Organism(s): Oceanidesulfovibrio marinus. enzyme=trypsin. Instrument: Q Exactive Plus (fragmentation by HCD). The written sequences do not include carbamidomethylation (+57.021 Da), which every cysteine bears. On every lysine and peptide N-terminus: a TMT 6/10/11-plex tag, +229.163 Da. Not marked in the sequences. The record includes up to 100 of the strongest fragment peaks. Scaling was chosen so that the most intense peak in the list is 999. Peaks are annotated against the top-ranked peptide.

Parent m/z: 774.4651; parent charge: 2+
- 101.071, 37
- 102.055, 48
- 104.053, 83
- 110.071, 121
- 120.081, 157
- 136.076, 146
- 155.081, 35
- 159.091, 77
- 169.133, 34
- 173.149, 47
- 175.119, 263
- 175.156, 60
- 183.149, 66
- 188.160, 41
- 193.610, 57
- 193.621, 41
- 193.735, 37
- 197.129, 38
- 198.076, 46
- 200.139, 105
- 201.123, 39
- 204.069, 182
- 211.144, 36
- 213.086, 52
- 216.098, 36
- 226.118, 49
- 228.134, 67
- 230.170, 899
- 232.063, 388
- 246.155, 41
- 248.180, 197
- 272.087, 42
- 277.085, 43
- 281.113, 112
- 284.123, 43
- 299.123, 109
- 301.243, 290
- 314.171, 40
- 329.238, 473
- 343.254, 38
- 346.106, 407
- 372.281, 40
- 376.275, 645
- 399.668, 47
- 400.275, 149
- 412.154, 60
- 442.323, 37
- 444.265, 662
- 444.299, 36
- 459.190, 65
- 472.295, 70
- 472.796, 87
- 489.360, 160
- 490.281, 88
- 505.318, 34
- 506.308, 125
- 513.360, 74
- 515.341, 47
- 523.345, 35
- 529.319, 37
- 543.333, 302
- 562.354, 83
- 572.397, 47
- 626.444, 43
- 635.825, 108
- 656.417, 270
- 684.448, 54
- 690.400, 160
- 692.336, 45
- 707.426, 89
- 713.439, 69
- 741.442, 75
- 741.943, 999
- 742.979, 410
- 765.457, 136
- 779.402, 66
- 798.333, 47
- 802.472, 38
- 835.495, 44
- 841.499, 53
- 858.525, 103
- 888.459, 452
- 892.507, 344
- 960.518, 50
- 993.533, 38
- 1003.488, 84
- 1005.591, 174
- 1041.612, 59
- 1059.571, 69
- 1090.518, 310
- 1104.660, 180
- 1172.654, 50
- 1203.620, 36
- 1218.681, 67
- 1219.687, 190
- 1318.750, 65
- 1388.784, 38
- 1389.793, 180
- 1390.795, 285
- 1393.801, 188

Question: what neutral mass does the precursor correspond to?
Multiplying (m/z − 1.00728) by 2 gives a neutral mass of 1546.916 Da.

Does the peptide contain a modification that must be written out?
The answer is yes: dioxidation on W7.

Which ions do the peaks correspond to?
y1 376.275 | y2 489.360 | y3 707.426 | y5 892.507 | y6 1005.591 | y7 1104.660 | y8 1219.687 | b1 329.238 | b2 444.265 | b3 543.333 | b4 656.417 | b5 713.439 | b6 841.499 | b7 1059.571 | b8 1172.654 | y3-17 690.400 | a1 301.243 | a3 515.341 | prec-18^2 765.457 | imm Q 101.071 | imm W 159.091 | tag ion 230.170

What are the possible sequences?
VDVIGQW[Dioxidation]LK
Confidence: high
Other candidates: none

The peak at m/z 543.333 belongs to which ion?
Ion: b3. m/z: 543.333. Corresponds to the first 3 residues (VDV), charge 1+.

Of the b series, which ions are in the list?
b1, b2, b3, b4, b5, b6, b7 and b8.

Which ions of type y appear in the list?
y1, y2, y3, y5, y6, y7 and y8.

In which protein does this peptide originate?
aminomethyltransferase (gcvT, A0A6P1ZJM9), residues 119 to 127.